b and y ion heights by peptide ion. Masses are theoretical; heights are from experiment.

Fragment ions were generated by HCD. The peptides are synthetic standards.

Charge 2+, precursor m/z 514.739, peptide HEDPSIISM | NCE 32
150.06 = 58 = y1
237.09 = 93 = y2
267.11 = 18 = b2
350.17 = 4 = y3
382.14 = 44 = b3
440.21 = 4 = b8++
479.19 = 2 = b4
566.22 = 37 = b5
679.30 = 100 = b6
792.39 = 35 = b7
879.42 = 4 = b8

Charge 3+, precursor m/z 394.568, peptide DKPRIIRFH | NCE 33
156.08 = 87 = y1
244.13 = 2 = b2
303.15 = 3 = y2
343.21 = 1 = y5++
421.26 = 2 = y6++
440.28 = 3 = b7++
459.25 = 2 = y3
469.79 = 100 = y7++
533.84 = 3 = y8++
572.33 = 2 = y4
685.41 = 4 = y5

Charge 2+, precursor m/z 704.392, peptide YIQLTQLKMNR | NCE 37
175.12 = 35 = y1
277.15 = 29 = b2
289.16 = 8 = y2
405.21 = 37 = b3
420.20 = 18 = y3
548.30 = 30 = y4
661.38 = 34 = y5
789.44 = 33 = y6
890.49 = 100 = y7
1003.57 = 69 = y8
1131.63 = 61 = y9

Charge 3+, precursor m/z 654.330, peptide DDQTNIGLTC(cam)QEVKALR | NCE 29
175.12 = 5 = y1
231.06 = 11 = b2
244.17 = 1 = y4++
288.20 = 2 = y2
359.12 = 9 = b3
359.24 = 8 = y3
422.26 = 1 = y7++
460.17 = 7 = b4
487.34 = 7 = y4
502.27 = 7 = y8++
552.80 = 24 = y9++
574.21 = 3 = b5
586.40 = 6 = y5
609.34 = 9 = y10++
637.85 = 100 = y11++
687.29 = 6 = b6
694.39 = 27 = y12++
715.45 = 6 = y6
751.41 = 22 = y13++
801.94 = 25 = y14++
843.50 = 6 = y7
865.96 = 3 = y15++
1003.54 = 6 = y8
1104.58 = 8 = y9
1217.67 = 1 = y10
1274.69 = 5 = y11

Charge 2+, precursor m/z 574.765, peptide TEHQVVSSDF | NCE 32
166.09 = 100 = y1
231.10 = 2 = b2
281.11 = 38 = y2
298.15 = 2 = b5++
368.16 = 24 = b3
391.20 = 4 = b7++
455.18 = 3 = y4
496.22 = 56 = b4
595.28 = 72 = b5
694.35 = 45 = b6
781.38 = 8 = b7
868.42 = 4 = b8
983.44 = 14 = b9